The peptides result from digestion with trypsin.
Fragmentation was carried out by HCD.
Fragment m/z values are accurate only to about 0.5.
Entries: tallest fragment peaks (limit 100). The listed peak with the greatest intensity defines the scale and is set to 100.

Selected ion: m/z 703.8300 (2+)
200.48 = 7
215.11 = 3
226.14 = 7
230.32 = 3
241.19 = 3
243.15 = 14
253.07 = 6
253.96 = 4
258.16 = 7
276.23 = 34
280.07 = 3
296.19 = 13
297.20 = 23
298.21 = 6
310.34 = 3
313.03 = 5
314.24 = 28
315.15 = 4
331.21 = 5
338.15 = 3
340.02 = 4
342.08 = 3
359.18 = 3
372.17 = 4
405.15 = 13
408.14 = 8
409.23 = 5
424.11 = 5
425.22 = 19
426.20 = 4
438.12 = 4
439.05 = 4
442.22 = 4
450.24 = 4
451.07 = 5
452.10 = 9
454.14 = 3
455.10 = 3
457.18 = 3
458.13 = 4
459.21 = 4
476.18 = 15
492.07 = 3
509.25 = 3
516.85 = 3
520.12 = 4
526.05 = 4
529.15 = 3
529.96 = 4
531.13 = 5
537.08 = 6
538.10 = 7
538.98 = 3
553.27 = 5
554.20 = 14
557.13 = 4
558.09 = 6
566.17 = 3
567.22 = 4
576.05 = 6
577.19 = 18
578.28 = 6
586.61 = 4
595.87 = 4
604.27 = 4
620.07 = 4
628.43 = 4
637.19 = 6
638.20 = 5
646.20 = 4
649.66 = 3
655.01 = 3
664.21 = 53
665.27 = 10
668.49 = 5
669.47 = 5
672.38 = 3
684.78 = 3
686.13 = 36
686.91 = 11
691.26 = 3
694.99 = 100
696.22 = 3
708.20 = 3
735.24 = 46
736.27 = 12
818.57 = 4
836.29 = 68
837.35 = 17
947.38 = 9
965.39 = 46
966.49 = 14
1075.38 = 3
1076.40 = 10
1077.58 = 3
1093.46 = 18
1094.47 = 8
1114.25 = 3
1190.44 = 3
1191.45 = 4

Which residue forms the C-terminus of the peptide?
R, that is, arginine.

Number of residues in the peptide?
Residues: 13.

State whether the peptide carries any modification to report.
Modifications to report: none.

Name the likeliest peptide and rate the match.
1. QANQETASTAETR	secure, 99%

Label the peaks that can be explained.
258.16 = y2-H2O, 276.23 = y2, 296.19 = b3-H2O, 297.20 = b3-NH3, 314.24 = b3, 405.15 = y3, 424.11 = b4-H2O, 425.22 = b4-NH3, 426.20 = b4-NH3 isotope, 442.22 = b4, 458.13 = y4-H2O, 459.21 = y4-NH3, 476.18 = y4, 553.27 = b5-H2O, 554.20 = b5-NH3, 577.19 = y5, 578.28 = y5 isotope, 646.20 = y6-H2O, 664.21 = y6, 665.27 = y6 isotope, 672.38 = b6, 694.99 = prec-H2O(2+), 735.24 = y7, 736.27 = y7 isotope, 836.29 = y8, 837.35 = y8 isotope, 947.38 = y9-H2O, 965.39 = y9, 966.49 = y9 isotope, 1075.38 = y10-H2O, 1076.40 = y10-NH3, 1077.58 = y10-NH3 isotope, 1093.46 = y10, 1094.47 = y10 isotope, 1190.44 = y11-NH3